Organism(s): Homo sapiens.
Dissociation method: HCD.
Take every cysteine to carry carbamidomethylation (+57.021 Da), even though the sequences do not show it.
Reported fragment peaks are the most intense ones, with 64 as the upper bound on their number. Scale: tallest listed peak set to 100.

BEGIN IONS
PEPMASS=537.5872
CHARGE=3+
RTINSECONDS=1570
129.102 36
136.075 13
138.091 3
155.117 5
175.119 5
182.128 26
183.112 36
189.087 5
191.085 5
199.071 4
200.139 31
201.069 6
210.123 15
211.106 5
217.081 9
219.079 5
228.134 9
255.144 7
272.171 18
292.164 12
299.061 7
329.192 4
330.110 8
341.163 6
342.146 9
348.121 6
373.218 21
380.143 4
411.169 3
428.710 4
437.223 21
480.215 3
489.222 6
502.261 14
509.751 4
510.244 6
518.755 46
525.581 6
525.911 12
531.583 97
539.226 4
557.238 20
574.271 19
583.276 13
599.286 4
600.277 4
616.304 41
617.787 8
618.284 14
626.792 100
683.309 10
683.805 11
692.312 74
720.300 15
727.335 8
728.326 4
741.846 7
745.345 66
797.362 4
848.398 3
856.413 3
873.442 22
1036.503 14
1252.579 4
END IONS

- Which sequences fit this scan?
  QVMSEYKENETPR
Chance of being right: 99%
Not ruled out: none found

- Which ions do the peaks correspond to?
  136.075,imm(Y)
175.119,y1
189.087,int(SE-CO)
191.085,int(MS-CO)
199.071,int(SE-H2O)
200.139,a2
201.069,int(MS-H2O)
210.123,b2-H2O
211.106,b2-NH3
217.081,int(SE)
219.079,int(MS)
228.134,b2
255.144,y2-NH3
272.171,y2
292.164,int(YK)
330.110,int(MSE-H2O)
341.163,b3-H2O
342.146,b3-NH3
348.121,int(MSE)
373.218,y3
380.143,int(SEY)
428.710,y7-NH3(2+)
437.223,y7(2+)
489.222,b8-H2O(2+)
502.261,y4
509.751,y8-H2O(2+)
510.244,y8-NH3(2+)
518.755,y8(2+)
531.583,parent-H2O(3+)
557.238,b5-H2O
574.271,y9-H2O(2+)
583.276,y9(2+)
616.304,y5
617.787,y10-H2O(2+)
618.284,y10-NH3(2+)
626.792,y10(2+)
683.309,y11-H2O(2+)
683.805,y11-NH3(2+)
692.312,y11(2+)
720.300,b6-H2O
727.335,y6-H2O
728.326,y6-NH3
741.846,y12(2+)
745.345,y6
848.398,b7-H2O
856.413,y7-NH3
873.442,y7
1036.503,y8
1252.579,y10

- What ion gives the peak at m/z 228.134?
  The ion b2 accounts for m/z 228.134: the first 2 residues (QV), charge 1+.